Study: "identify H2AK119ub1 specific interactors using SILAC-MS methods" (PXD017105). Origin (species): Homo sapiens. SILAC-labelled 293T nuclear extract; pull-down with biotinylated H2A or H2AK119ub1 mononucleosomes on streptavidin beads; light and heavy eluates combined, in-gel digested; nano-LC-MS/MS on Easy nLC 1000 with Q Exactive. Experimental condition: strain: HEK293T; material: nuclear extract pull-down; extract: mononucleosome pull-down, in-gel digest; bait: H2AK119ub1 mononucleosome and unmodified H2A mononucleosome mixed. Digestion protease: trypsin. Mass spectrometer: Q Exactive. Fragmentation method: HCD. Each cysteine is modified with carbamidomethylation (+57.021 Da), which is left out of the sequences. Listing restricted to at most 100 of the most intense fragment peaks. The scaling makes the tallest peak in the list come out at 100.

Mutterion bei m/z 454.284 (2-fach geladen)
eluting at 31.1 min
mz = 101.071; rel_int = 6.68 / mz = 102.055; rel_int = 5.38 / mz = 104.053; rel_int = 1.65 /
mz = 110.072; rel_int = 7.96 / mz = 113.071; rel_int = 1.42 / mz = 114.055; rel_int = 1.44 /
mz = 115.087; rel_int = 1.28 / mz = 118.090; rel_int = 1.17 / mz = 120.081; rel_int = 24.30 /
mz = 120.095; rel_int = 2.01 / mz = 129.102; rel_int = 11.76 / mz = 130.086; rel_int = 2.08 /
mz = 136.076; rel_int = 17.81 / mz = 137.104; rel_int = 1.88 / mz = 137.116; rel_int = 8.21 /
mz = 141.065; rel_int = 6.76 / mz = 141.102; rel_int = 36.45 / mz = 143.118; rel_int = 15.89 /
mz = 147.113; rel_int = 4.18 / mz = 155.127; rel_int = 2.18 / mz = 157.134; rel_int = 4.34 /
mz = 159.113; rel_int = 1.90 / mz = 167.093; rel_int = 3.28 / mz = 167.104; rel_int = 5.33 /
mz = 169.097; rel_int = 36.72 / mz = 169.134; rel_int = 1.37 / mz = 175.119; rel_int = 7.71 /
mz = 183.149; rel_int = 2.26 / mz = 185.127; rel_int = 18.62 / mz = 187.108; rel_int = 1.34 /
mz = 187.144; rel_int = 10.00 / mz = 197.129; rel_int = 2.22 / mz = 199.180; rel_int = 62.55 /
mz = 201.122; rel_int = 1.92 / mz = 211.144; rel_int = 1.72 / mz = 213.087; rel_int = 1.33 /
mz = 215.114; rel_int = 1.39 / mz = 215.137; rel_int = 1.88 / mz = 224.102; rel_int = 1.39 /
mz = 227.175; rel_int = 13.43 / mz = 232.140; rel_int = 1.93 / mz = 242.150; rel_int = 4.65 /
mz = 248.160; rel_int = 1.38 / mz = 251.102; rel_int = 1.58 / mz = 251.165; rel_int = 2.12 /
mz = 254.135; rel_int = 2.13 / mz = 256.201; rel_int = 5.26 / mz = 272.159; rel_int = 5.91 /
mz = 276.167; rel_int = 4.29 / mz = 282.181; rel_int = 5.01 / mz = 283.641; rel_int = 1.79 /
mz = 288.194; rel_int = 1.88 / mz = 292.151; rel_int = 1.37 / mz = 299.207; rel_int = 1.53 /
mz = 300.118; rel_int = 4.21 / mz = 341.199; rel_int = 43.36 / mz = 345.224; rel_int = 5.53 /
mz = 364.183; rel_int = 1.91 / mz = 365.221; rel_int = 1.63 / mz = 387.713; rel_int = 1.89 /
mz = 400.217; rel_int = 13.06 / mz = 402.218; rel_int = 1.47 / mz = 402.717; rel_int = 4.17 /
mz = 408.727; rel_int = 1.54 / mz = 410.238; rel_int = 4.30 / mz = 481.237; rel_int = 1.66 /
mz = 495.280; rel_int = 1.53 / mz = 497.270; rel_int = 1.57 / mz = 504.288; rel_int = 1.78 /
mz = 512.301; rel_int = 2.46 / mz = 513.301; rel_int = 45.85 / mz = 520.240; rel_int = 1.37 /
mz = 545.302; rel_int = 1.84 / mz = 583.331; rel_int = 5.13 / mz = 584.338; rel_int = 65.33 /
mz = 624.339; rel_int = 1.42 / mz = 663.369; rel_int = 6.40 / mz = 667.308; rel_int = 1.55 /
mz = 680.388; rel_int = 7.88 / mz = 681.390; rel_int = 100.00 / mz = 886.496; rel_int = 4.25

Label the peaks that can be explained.
185.127,y1 +R[Label:13C(6)15N(4)]
272.159,y2 +S
400.217,y3 +Q
513.301,y4 +L
584.338,y5 +A
681.390,y6 +P
341.199,y6++
227.175,b2 +II
199.180,a2
141.102,int. PA-CO
169.097,int. PA
183.149,int. IP-CO
211.144,int. IP
242.150,int. LQ
282.181,int. IPA
410.238,int. PALQ
497.270,int. PALQS
101.071,imm. Q

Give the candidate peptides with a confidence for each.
{"IIPALQSR[Label:13C(6)15N(4)]": "99%"}

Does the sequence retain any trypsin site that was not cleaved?
Missed sites: 0.

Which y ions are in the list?
y1, y2, y3, y4, y5 and y6.

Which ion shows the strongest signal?
You are looking at y6 at m/z 681.390, which corresponds to the last 6 residues (PALQSR), charge 1+.